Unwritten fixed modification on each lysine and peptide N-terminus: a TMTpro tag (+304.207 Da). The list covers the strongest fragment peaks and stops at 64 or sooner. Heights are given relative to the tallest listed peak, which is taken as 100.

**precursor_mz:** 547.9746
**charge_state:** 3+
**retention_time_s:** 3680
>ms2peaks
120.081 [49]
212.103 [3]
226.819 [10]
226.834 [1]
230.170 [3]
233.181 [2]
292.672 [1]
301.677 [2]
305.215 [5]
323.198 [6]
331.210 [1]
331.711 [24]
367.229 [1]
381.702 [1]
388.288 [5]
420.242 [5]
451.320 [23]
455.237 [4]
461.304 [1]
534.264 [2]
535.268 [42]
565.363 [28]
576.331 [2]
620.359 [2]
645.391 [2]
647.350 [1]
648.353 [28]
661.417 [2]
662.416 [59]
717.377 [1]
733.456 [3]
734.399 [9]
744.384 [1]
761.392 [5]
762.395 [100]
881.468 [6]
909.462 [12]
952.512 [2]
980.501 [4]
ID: DDLNFAPNK
How sure: secure
Theoretical neutral mass: 1640.9019 Da | Precursor mass error: +0.0 ppm | Intensity explained: 90% | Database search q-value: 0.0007 | Taxon: Bdellovibrio bacteriovorus
Fragment ions: 451.320 y1, 565.363 y2, 662.416 y3, 331.711 y3(2+), 733.456 y4, 367.229 y4(2+), 420.242 b1, 535.268 b2, 648.353 b3, 762.395 b4, 909.462 b5, 980.501 b6, 645.391 y3-17, 323.198 y3-17(2+), 744.384 b4-18, 620.359 a3, 734.399 a4, 881.468 a5, 952.512 a6, 212.103 internal-PN, 120.081 imm F, 305.215 whole tag

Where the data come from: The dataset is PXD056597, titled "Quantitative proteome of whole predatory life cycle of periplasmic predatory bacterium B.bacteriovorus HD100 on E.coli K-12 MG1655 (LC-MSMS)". Sample origin: Bdellovibrio bacteriovorus HD100. Sample conditions: strain: HD100 and K-12 MG1655; material: cell pellet; genotype: wild type; medium: Ca/HEPES buffer. The sample was digested using trypsin. Run on Orbitrap Fusion Lumos.